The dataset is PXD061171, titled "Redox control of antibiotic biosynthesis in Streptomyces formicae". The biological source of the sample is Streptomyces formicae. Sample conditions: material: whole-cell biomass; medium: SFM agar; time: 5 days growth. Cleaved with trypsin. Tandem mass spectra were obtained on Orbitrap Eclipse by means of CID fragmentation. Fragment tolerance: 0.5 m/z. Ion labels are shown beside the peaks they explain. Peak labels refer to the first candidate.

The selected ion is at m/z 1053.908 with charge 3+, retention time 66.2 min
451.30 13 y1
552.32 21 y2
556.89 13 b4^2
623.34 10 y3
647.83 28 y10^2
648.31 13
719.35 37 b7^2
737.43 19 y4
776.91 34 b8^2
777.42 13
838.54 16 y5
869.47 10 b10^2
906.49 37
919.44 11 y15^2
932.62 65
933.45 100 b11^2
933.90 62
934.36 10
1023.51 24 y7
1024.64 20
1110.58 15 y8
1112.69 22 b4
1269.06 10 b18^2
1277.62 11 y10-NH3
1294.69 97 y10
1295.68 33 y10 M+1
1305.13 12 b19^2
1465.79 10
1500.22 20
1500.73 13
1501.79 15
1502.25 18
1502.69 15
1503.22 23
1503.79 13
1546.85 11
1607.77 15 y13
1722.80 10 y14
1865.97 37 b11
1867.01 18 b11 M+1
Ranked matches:
1) (tmtpro)-FK(tmtpro)VEPLDDQGQPSSGQTNATK(tmtpro) (prob. 99%)
Cleavages seen: 13 of 20 | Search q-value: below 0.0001 | From protein: Branched-chain amino acid ABC transporter, amino acid-binding protein (KY5_1964, A0A291Q5U5) | Species: Streptomyces formicae | Order taken from the database: F1-E4, P5-L6, Q9-G10, P12-S13, G15-Q16